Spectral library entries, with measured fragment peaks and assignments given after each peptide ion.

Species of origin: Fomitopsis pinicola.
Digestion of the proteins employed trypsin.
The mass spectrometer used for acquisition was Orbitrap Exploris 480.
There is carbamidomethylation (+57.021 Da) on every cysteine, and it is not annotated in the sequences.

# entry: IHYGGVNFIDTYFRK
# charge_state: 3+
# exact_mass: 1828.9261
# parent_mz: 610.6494
m/z	intensidad	asignación
185.129	999
120.081	915	immonium F
964.464	666
829.420	606	y6
482.736	469
226.566	443
157.134	410
226.534	403
355.070	352
251.151	352	b2
741.369	322	b7
867.408	274
1035.501	252
166.062	248
714.391	228	y5
963.459	213
888.441	212	b8
501.260	209	b9²⁺
136.076	206	immonium Y
942.509	196	y7
129.102	187	y1-H2O
482.236	179
256.166	158
780.378	158
185.093	155
613.344	143	y4
866.412	139
701.322	137
223.155	131	a2
1106.537	130
234.124	122
627.327	121	b6
147.113	118	y1
1036.489	117
1203.599	102	y9
693.346	100
573.281	96
375.225	90
414.217	89	b3
966.453	83
Confidence: 0.99

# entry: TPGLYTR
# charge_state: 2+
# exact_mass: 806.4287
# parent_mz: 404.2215
m/z	intensidad	asignación
609.335	999	y5
353.697	749	y6²⁺
120.081	519
171.113	256	a2
439.230	252	y3
706.386	231	y6
530.305	225
175.119	201	y1
552.313	188	y4
226.550	180
155.081	176	int(PG)
249.124	148
136.075	98	immonium Y
659.344	93
129.103	90
199.108	89	b2
187.144	86
565.303	75
276.167	70	y2
127.086	65	int(PG-CO)
303.179	64
277.120	64
256.129	61	b3
147.113	57
268.166	52	int(PGL)
158.092	50	y1-NH3
153.102	48
513.278	43
143.118	41
238.119	41	b3-H2O
259.140	40	y2-NH3
373.204	37
422.204	37	y3-NH3
133.042	36
642.324	35
499.792	30
693.368	30
395.717	30
468.293	30
739.383	29
Confidence: 0.99

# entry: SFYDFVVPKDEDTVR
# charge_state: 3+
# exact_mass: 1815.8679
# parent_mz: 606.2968
m/z	intensidad	asignación
226.561	999
207.113	631	a2
120.081	479	immonium F
959.480	462	y8
201.123	279
226.529	262
136.076	245	immonium Y
183.113	199
480.244	199	y8²⁺
129.102	182
426.168	137	int(FYD)
628.324	124
229.119	121
631.381	107
235.109	107	b2
637.334	105
1058.544	98	y9
147.113	88
175.119	82	y1
263.105	80
525.243	78
890.546	74
816.491	73
362.171	71	int(DFV)
408.193	70
686.877	70
201.087	66
619.308	66	y5
744.463	61
737.400	60
375.236	58	y3
785.386	58
247.144	58
528.265	58	y13³⁺
456.256	56
325.154	56
785.922	55
162.092	55
181.099	54
862.421	54	y7
Confidence: 0.99

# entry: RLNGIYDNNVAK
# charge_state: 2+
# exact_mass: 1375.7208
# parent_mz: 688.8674
m/z	intensidad	asignación
226.565	999
1060.512	769	b9
226.533	688
129.102	661	y1-H2O
218.151	643	y2
946.476	593	b8
832.439	474	b7
554.341	415	b5
1131.588	402	a10
147.113	397	y1
545.206	310
574.278	310
680.363	261	parent-NH3²⁺
158.964	222
244.165	217
1159.593	213	b10
518.237	206
1202.639	201	y11-H2O
186.122	195
1230.640	189	b11
490.161	182
130.086	159	y1-NH3
778.919	155
136.076	149	immonium Y
248.241	147
285.156	147	int(LNG)
126.565	125
Confidence: 0.99

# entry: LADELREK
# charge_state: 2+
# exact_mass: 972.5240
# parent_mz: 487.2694
m/z	intensidad	asignación
789.407	999	y6
860.444	788	y7
157.133	654	a2
185.128	383	b2
226.551	340
674.381	258	y5
430.726	239	y7²⁺
545.342	232	y4
661.310	144
129.102	126	y1-H2O
470.272	124
395.210	123	y6²⁺
274.188	110
557.341	103
391.947	93
217.082	91
187.071	90	int(AD)
393.702	89
147.113	88	y1
772.386	84	y6-NH3
390.927	76
175.119	75
300.154	72	b3
842.442	71	y7-H2O
393.949	69
159.076	66	int(AD-CO)
432.258	65	y3
732.354	64
393.886	62
662.323	59
656.375	57	y5-H2O
130.087	55	y1-NH3
689.344	54
771.400	50	y6-H2O
185.093	44
845.435	44
787.405	42
159.113	39
245.079	39
417.243	39
Confidence: 0.99